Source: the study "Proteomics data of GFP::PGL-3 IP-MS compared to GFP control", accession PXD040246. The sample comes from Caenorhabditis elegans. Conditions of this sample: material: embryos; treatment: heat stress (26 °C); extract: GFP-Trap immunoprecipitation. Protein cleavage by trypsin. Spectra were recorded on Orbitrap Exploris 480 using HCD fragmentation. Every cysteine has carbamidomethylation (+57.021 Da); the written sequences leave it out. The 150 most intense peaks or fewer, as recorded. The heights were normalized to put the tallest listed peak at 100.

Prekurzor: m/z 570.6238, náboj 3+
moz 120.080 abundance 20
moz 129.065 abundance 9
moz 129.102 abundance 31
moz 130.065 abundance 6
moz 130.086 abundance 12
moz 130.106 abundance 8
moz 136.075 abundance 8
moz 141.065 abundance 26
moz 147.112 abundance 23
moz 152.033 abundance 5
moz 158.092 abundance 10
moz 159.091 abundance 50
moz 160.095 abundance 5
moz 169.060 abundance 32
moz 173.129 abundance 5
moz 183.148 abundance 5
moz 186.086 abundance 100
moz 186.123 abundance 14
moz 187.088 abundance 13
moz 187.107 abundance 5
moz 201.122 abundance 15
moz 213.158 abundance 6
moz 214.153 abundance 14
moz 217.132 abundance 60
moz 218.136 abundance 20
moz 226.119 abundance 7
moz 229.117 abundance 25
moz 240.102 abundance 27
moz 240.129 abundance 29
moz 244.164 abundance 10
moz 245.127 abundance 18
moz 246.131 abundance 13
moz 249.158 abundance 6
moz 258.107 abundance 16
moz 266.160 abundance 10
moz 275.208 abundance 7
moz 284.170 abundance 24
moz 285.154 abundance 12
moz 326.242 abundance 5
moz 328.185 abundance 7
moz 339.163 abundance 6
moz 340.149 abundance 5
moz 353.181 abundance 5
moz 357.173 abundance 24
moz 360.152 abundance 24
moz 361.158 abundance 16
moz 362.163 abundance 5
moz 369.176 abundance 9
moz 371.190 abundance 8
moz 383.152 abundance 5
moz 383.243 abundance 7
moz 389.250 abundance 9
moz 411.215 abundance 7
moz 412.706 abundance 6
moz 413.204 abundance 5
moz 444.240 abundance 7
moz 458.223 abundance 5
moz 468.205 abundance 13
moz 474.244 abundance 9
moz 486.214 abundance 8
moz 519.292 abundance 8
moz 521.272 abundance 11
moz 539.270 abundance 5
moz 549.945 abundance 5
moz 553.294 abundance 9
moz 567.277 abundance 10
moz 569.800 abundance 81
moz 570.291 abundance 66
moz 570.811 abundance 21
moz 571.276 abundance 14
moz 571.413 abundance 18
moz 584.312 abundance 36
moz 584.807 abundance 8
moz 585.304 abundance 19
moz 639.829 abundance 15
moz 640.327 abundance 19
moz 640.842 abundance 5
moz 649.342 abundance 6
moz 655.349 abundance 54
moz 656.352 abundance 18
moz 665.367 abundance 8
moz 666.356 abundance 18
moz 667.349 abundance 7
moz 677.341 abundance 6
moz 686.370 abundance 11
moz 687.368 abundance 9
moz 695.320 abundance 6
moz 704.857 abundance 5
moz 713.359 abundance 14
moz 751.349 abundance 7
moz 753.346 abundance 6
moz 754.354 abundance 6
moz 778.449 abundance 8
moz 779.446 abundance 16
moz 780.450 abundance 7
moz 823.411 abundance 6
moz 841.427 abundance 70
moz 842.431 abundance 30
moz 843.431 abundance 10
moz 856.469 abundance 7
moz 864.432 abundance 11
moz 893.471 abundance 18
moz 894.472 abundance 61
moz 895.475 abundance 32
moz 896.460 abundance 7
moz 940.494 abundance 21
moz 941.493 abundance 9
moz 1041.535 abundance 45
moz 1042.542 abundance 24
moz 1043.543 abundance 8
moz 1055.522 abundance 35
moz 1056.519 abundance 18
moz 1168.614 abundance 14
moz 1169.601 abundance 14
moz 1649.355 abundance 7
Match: ANVEQLDVWASNVHK [confident]
Chemical formula: C75H116N22O24
Calculated monoisotopic mass: 1708.8533 Da
Precursor error: -2.2 ppm
Share of listed intensity explained: 44%
From protein: PCI domain-containing protein (rpn-5, Q19324)
Protein positions: 447-461
Fragment annotation:
* 186.086 = b2
* 841.427 = y7
* 655.349 = b6
* 159.091 = W immonium
* 584.312 = y5
* 1055.522 = b9
* 169.060 = b2-NH3
* 129.102 = y1-H2O
* 842.431 = y7 13C
* 229.117 = internal-VE
* 357.173 = internal-VEQ
* 284.170 = y2
* 147.112 = y1
* 940.494 = y8
* 640.327 = y11-NH3 2+
* 1056.519 = b9 13C
* 656.352 = b6 13C
* 258.107 = internal-EQ
* 201.122 = internal-VE-CO
* 639.829 = y11-H2O 2+
* 1168.614 = y10
* 713.359 = y12 2+
* 187.088 = b2 13C
* 130.086 = y1-NH3
* 285.154 = b3
* 843.431 = y7 13C2
* 567.277 = y5-NH3
* 266.160 = y2-H2O
* 158.092 = a2
* 941.493 = y8 13C
* 130.106 = y1-H2O 13C
* 371.190 = internal-EQL
* 328.185 = y6 2+
* 383.243 = y3
* 753.346 = b7-NH3
* 339.163 = internal-VEQ-H2O
* 754.354 = b7-NH3 13C
* 823.411 = y7-H2O
* 412.706 = y7-NH3 2+
* 704.857 = y12-NH3 2+
* 160.095 = W immonium 13C
* 413.204 = y7-NH3 2+ 13C
* 353.181 = internal-EQL-H2O